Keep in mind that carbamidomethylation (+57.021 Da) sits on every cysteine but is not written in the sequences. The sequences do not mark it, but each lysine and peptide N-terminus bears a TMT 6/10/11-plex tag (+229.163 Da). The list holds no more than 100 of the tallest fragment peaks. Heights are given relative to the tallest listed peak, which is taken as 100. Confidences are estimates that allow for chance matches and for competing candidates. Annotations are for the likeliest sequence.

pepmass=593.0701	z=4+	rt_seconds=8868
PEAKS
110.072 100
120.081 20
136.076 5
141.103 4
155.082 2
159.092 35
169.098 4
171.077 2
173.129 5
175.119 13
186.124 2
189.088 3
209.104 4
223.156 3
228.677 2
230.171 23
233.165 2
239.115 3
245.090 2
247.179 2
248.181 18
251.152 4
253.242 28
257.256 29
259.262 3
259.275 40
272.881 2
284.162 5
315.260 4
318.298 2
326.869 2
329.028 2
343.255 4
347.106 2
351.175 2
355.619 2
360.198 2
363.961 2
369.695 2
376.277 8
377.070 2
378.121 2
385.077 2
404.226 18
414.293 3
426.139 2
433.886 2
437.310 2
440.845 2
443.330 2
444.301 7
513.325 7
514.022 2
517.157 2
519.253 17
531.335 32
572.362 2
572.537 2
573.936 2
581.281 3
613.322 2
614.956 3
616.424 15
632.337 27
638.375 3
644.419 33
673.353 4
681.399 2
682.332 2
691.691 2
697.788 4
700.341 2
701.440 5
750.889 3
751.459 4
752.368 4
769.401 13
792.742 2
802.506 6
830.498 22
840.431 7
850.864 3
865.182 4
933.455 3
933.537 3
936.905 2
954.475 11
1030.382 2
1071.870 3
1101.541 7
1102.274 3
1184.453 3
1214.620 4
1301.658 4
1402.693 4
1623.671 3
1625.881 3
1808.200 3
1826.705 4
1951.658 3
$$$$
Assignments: 175.119: y1 +R; 404.226: y3 +TQ; 519.253: y4 +D; 632.337: y5 +I; 769.401: y6 +H; 840.431: y7 +A; 954.475: y8 +N; 1101.541: y9 +F; 1214.620: y10 +L; 1301.658: y11 +S; 1402.693: y12 +T; 343.255: b1 +I; 444.301: b2 +T; 531.335: b3 +S; 644.419: b4 +L; 830.498: b5 +W; 752.368: y6-NH3; 513.325: b3-H2O; 315.260: a1; 616.424: a4; 802.506: a5; 171.077: internal-TS-H2O; 189.088: internal-TS; 209.104: internal-AH; 223.156: internal-HI-CO; 239.115: internal-HT; 251.152: internal-HI; 110.072: H immonium; 120.081: F immonium; 159.092: W immonium; 230.171: cleaved tag
Best match: ITSLWHTSLFNAHIDTQR
Confidence in the match: 99%
Error: +0.9 ppm | Bond coverage: 16 of 17 | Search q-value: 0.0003 | Protein match: LDLR chaperone MESD (MGAL_10B049479, A0A8B6DAX4) | Residues: 126-143 | Organism: Mytilus galloprovincialis | Stretches of unproven order: T16-Q17

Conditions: Organism of origin: Mytilus galloprovincialis. Recorded for this sample: run type: fraction series; material: gills; mixed conditions: control, solvent control (acetone) and TDCPP 10 µg/L at 7 and 28 days; extract: high pH reversed-phase peptide fraction; fraction: fraction 8. Enzymatic digestion was performed using trypsin. The spectra were recorded on LTQ Orbitrap Elite.